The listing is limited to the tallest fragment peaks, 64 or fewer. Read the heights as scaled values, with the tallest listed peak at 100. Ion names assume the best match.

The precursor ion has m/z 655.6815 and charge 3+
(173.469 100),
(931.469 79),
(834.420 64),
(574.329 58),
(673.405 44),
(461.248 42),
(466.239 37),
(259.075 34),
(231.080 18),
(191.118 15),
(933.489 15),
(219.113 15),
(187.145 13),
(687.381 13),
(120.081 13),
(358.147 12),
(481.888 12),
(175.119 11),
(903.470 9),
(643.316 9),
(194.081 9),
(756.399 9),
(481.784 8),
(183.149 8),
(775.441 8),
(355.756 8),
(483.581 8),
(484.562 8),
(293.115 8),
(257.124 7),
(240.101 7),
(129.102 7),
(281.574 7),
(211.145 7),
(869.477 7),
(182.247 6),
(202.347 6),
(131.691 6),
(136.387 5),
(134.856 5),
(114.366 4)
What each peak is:
| m/z | ion |
|---|---|
| 175.12 | y1 +R |
| 461.25 | y4 +SQA |
| 574.33 | y5 +I |
| 673.41 | y6 +V |
| 834.42 | y7 +C(+58.01) |
| 931.47 | y8 +P |
| 466.24 | y8^2 |
| 219.11 | b2 +AF |
| 687.38 | b6 |
| 903.47 | b8-18 |
| 191.12 | a2 |
| 183.15 | int. LP-28 |
| 211.15 | int. LP |
| 231.08 | int. PC(+58.01)-28 |
| 257.12 | int. QQ |
| 259.08 | int. PC(+58.01) |
| 358.15 | int. PC(+58.01)V |
| 120.08 | Imm-F |
Sequences that fit:
#1 AFVQQLFSLPC(+58.01)VISQAR (near certain, 99%)
PTMs: carboxymethylation on C11
Formula: C89H141N23O25S
Calculated mass: 1964.0190 Da
Error: +1.9 ppm
Intensity explained: 64%
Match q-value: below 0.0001
Source protein: Lysine-specific demethylase 5A (KDM5A, P29375)
Protein positions: 828-844
Taxon: Homo sapiens
Precursor neutral mass: 1964.023 Da
Residues the ladder does not order: A1-F2, V3-L6, F7-L9, S14-A16

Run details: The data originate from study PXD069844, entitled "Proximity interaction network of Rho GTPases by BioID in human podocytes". Sample species: Homo sapiens. Proteins were subjected to digestion with trypsin. Recorded on Orbitrap Fusion.